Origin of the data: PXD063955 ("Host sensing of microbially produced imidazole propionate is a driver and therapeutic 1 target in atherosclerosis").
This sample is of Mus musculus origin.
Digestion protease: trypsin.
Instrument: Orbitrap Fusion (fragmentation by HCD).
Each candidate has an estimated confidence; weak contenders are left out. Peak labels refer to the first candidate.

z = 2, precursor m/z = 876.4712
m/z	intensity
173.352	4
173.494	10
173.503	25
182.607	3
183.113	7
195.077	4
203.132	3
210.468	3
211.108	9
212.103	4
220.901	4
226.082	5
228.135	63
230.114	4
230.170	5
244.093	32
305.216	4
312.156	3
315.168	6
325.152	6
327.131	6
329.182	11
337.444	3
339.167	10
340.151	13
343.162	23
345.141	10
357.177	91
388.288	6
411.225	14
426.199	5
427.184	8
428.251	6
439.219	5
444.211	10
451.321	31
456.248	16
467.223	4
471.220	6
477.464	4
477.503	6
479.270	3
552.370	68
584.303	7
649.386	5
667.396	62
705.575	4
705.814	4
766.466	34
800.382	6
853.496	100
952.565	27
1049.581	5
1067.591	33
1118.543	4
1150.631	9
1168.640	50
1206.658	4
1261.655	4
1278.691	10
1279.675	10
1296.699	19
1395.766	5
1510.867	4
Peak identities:
b2-NH3	211.108
internal QT-H2O	212.103
internal NE-H2O	226.082
b2	228.135
internal QT	230.114
internal NE	244.093
cleaved tag	305.216
internal NEV-H2O	325.152
internal QTD-H2O	327.131
a3	329.182
b3-H2O	339.167
b3-NH3	340.151
internal NEV	343.162
internal QTD	345.141
b3	357.177
a4	428.251
b4-NH3	439.219
internal VQTD	444.211
y1	451.321
b4	456.248
internal NEVQ	471.220
y2	552.370
b5	584.303
y3-H2O	649.386
y3	667.396
y4	766.466
b7	800.382
y5	853.496
y6	952.565
y7-H2O	1049.581
y7	1067.591
y8-H2O	1150.631
y8	1168.640
y9-H2O	1278.691
y9-NH3	1279.675
y9	1296.699
y10	1395.766
Candidate: INEVQTDVSVDTK[TMTpro] (prob. 99%)
Elemental formula: C68[13C]7H127N17[15N]2O28; Calculated mass: 1750.9273 Da; Mass error: +0.3 ppm; Matched intensity: 84%; Backbone bonds with an ion: 11 of 12; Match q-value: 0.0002; Measured neutral mass: 1750.928 Da